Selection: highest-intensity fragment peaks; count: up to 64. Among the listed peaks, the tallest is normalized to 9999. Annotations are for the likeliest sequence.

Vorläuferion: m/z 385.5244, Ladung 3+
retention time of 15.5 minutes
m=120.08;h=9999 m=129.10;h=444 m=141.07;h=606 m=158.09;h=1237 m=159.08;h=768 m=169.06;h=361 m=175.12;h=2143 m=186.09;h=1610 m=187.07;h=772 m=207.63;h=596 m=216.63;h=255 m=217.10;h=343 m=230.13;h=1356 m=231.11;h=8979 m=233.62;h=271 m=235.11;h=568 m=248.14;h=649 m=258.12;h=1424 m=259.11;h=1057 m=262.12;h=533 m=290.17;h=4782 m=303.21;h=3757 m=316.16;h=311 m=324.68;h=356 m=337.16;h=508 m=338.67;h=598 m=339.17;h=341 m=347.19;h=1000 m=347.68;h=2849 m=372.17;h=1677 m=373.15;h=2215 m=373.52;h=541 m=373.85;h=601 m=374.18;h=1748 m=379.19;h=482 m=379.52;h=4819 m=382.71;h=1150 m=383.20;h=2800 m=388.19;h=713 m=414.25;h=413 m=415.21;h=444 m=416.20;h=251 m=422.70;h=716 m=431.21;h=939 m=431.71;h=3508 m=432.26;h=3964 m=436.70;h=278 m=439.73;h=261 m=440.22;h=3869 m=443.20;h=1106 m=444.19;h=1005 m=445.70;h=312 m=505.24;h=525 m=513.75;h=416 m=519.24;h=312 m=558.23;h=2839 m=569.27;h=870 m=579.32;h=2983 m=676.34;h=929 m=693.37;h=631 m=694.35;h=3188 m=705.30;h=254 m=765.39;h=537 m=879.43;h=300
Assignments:
120.08 → imm. F
158.09 → y1-NH3
159.08 → int(AN(deam)-CO)
175.12 → y1
187.07 → int(AN(deam))
207.63 → y3-H2O^2+
216.63 → y3^2+
248.14 → a2
258.12 → b2-H2O
259.11 → b2-NH3
262.12 → int(FN)
290.17 → y4^2+
303.21 → y2
338.67 → y5-H2O^2+
339.17 → y5-NH3^2+
347.68 → y5^2+
372.17 → b3-H2O
373.15 → b3-NH3
379.52 → p-H2O^3+
383.20 → y6^2+
414.25 → y3-H2O
431.21 → y7-H2O^2+
431.71 → y7-NH3^2+
432.26 → y3
440.22 → y7^2+
443.20 → b4-H2O
444.19 → b4-NH3
505.24 → y8-NH3^2+
513.75 → y8^2+
558.23 → b5-H2O
579.32 → y4
676.34 → y5-H2O
694.35 → y5
705.30 → b6-H2O
765.39 → y6
879.43 → y7
ID: QFNAN(deam)FEKR
Confidence: confident
Could also be: -
Chemical formula: C51H75N15O16 | Calculated monoisotopic mass: 1153.5516 Da | Bond coverage: 8 of 8 | From protein: Periplasmic chaperone Spy (spy, Q8XDZ4) | Position in protein: 137-145 | Taxon: Escherichia coli | Order taken from the database: none

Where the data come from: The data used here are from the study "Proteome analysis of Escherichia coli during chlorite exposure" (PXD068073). organism=Escherichia coli. The protease used was trypsin. Instrument for these spectra: Orbitrap Astral.